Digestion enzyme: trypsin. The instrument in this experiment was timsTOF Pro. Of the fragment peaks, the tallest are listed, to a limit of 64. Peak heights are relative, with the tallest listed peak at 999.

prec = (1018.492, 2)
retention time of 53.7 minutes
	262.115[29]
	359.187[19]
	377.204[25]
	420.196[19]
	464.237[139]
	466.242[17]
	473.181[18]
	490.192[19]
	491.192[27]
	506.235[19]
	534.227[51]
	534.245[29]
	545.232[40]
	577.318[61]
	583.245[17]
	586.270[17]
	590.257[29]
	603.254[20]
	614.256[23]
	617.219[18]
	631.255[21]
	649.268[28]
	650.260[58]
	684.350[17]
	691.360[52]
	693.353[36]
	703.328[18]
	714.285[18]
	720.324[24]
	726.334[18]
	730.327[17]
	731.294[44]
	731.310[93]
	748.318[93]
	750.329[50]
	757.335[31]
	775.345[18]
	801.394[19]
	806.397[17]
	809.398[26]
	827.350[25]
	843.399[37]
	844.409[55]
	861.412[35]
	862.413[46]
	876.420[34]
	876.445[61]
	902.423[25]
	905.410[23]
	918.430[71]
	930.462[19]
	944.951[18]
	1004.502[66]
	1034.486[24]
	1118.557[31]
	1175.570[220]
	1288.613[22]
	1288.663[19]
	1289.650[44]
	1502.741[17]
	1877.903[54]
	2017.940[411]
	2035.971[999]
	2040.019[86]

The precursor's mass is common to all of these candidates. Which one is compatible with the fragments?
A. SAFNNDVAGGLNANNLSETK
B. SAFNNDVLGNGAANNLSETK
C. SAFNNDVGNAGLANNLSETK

Choice B, SAFNNDVLGNGAANNLSETK. Matching the b and y ions to the spectrum gives 12 for A, 17 for B and 12 for C.

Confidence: very high
Marked peaks: y3 at 377.204 | y4 at 464.237 | y5 at 577.318 | y6 at 691.360 | y8 at 876.445 | y10 at 1004.502 | y11 at 1118.557 | y12 at 1175.570 | y13 at 1288.663 | y15 at 1502.741 | y18 at 1877.903 | b4 at 420.196 | b5 at 534.227 | b6 at 649.268 | b7 at 748.318 | b8 at 861.412 | b9 at 918.430 | y3-H2O at 359.187 | y9-NH3 at 930.462 | b6-H2O at 631.255 | b7-H2O at 730.327 | b7-NH3 at 731.294 | b8-H2O at 843.399 | a5 at 506.235 | p at 2035.971 | internal-FNND at 491.192